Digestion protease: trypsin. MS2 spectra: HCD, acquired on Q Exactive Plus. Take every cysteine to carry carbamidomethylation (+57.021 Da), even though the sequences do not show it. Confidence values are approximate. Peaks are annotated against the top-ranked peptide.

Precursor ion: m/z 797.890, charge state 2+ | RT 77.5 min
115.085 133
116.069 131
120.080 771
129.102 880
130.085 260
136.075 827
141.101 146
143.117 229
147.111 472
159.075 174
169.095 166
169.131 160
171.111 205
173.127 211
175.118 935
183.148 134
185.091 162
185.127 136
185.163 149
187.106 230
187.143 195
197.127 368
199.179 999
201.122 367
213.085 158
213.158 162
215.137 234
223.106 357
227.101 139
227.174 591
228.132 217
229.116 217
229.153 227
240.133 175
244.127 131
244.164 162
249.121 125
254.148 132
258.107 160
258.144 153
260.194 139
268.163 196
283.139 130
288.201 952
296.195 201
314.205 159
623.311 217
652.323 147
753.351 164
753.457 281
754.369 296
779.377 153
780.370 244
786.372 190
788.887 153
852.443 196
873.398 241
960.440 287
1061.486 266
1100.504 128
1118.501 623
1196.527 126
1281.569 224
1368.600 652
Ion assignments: y1 +R at 175.118 | y2 +I at 288.201 | y5 +GYD at 623.311 | y6 +Y at 786.372 | y7 +S at 873.398 | y8 +S at 960.440 | y9 +T at 1061.486 | y10 +G at 1118.501 | y11 +Y at 1281.569 | y12 +S at 1368.600 | b2 +II at 227.174 | b3 +S at 314.205 | y10-H2O at 1100.504 | b3-H2O at 296.195 | a2 at 199.179 | precursor-H2O²⁺ at 788.887 | int(GT) at 159.075 | int(IS-CO) at 173.127 | int(IS) at 201.122 | int(DI) at 229.116 | immonium Y at 136.075
Proposed sequence: IISYGTSSYGYDIR
Assignment confidence: 99%
Competing matches: none in contention
Modifications: none
Molecular formula: C72H107N17O24
Theoretical neutral mass: 1593.7675 Da
Bonds covered: 10 of 13
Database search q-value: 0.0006
Measured neutral mass: 1593.765 Da
Order taken from the database: G10-D12